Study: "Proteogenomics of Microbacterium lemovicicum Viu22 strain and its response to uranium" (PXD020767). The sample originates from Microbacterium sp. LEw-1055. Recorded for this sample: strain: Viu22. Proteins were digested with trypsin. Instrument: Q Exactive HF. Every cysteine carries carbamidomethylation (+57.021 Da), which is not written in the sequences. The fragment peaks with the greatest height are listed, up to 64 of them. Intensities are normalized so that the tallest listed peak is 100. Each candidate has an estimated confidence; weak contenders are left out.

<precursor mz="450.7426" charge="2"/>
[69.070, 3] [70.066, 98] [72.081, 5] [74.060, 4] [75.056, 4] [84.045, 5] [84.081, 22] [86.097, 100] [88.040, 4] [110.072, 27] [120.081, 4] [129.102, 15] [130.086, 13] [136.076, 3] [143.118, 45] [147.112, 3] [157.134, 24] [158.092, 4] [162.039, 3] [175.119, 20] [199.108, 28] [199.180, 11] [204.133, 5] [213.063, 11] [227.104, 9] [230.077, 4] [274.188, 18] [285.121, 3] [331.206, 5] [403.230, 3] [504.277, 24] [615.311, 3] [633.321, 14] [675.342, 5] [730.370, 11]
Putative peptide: GIPETEVR - very high
PTMs: none | Calculated monoisotopic mass: 899.4712 Da | Mass error: -0.7 ppm | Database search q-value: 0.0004
Peak annotations:
[69.070, 3](none) [70.066, 98](immonium P) [72.081, 5](immonium V) [74.060, 4](immonium T) [75.056, 4](none) [84.045, 5](immonium E-H2O) [84.081, 22](none) [86.097, 100](immonium L/I) [88.040, 4](none) [110.072, 27](none) [120.081, 4](none) [129.102, 15](none) [130.086, 13](none) [136.076, 3](none) [143.118, 45](a2+) [147.112, 3](none) [157.134, 24](none) [158.092, 4](y1-NH3+) [162.039, 3](none) [175.119, 20](y1+) [199.108, 28](int(PE-CO)) [199.180, 11](none) [204.133, 5](none) [213.063, 11](none) [227.104, 9](int(PE)) [230.077, 4](none) [274.188, 18](y2+) [285.121, 3](none) [331.206, 5](none) [403.230, 3](y3+) [504.277, 24](y4+) [615.311, 3](y5-H2O+) [633.321, 14](y5+) [675.342, 5](none) [730.370, 11](y6+)